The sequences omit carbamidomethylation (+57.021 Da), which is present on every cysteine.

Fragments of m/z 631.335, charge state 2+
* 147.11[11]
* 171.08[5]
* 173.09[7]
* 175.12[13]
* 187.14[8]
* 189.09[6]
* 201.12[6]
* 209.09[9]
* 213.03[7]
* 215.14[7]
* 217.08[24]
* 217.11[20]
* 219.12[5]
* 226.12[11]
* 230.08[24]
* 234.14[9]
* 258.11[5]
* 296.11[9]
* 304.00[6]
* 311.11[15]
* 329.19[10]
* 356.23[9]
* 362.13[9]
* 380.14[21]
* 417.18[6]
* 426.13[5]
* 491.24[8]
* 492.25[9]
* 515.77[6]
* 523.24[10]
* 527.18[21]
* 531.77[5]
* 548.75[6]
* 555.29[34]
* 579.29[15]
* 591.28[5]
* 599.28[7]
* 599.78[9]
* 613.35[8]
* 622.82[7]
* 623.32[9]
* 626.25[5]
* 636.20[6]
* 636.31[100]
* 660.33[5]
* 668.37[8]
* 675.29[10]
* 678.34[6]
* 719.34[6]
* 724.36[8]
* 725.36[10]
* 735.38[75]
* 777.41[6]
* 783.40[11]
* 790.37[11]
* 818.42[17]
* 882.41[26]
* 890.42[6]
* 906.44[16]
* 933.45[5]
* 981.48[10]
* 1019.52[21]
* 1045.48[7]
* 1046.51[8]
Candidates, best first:
1. NKLEVDITDSK	0.90
PTMs: none; Formula: C53H92N14O21; Calculated monoisotopic mass: 1260.6561 Da; Bond coverage: 6 of 10; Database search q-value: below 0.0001; Protein: General vesicular transport factor p115 (USO1, P41541); Measured neutral mass: 1260.655 Da; Order taken from the database: N1-K2, D6-D9
Assignments:
y9+ 1019.52
y8+ 906.44
y1+ 147.11
b2-NH3+ 226.12
y2+ 234.14
b3+ 356.23
parent-NH3++ 13C 623.32
parent-NH3++ 622.82
y7+ 777.41
y6+ 678.34
y6-H2O+ 660.33
Looks chimeric with: TDYM[Oxidation]VGSYGPR (2+), giving y1+ 175.12, b2+ 217.08, y3+ 329.19, b3+ 380.14, y4+ 492.25, b4+ 527.18, b5+ 626.25, y6+ 636.31, y7+ 735.38, y8+ 882.41, y9+ 1045.48

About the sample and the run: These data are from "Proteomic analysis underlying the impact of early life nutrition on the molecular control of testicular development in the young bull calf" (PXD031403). Biological source: Bos taurus. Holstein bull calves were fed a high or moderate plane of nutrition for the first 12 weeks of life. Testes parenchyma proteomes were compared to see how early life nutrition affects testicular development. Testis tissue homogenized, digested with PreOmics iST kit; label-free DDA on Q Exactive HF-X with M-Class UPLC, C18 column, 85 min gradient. Recorded for this sample: material: testes parenchyma. Proteolysis: trypsin. Fragmentation was done with HCD.